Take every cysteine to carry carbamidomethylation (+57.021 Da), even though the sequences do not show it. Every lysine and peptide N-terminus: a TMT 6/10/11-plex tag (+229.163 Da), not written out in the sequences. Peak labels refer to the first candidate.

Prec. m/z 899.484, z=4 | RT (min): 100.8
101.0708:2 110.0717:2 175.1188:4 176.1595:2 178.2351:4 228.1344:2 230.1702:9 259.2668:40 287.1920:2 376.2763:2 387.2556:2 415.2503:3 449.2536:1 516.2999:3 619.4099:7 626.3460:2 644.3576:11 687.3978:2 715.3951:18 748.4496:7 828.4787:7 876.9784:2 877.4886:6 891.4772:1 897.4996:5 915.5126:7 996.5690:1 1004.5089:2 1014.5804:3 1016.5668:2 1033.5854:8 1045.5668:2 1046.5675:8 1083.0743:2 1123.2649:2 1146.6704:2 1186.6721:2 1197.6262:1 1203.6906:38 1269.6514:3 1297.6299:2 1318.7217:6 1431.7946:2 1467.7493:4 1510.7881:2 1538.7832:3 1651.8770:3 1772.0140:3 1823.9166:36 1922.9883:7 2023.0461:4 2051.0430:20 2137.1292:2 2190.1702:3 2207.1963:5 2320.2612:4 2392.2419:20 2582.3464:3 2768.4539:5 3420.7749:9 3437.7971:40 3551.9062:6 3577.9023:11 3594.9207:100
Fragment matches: no assignments
Suggested sequence: unidentified
Measured neutral mass: 3593.907 Da

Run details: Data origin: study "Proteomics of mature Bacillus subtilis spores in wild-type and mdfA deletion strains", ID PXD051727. The biological source of the sample is Bacillus subtilis PY79. Recorded for this sample: strain: PY79; material: mature spores; extract: high pH reversed-phase peptide fraction; fraction: 5. Protease for the digest: trypsin. The spectra were recorded on Orbitrap Fusion.